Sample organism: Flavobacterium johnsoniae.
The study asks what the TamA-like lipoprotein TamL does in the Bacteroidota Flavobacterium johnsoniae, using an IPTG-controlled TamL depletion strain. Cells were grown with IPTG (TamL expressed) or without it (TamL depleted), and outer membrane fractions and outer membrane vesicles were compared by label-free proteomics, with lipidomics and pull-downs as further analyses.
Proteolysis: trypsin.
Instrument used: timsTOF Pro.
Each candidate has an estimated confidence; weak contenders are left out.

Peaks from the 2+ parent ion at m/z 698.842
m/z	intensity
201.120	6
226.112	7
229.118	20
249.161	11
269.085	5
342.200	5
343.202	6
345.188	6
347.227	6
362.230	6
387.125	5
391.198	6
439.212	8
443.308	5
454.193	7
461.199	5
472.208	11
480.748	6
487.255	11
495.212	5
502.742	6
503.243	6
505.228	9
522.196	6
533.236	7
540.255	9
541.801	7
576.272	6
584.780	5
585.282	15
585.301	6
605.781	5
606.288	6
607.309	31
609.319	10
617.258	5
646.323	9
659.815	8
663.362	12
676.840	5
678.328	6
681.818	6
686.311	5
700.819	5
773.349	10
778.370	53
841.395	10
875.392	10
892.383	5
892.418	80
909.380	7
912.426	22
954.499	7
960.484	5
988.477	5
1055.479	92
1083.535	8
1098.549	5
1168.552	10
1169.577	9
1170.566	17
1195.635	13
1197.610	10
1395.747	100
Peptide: DILYNGNPAYEK
Confidence: 0.99
Calculated mass: 1395.6670 Da; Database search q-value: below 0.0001; Taxon: Flavobacterium johnsoniae; Precursor neutral mass: 1395.669 Da; Stretches of unproven order: D1-I2, G6-N7, P8-A9, Y10-K12
Assignments: 201.12 a2; 229.12 b2; 342.20 b3; 391.20 int LYN; 439.21 y3; 461.20 int PAYE; 487.26 b4-H2O; 576.27 y10-NH3++; 584.78 y10++; 607.31 y5; 773.35 b7-NH3; 778.37 y7; 875.39 y8-NH3; 892.42 y8; 1055.48 y9; 1168.55 y10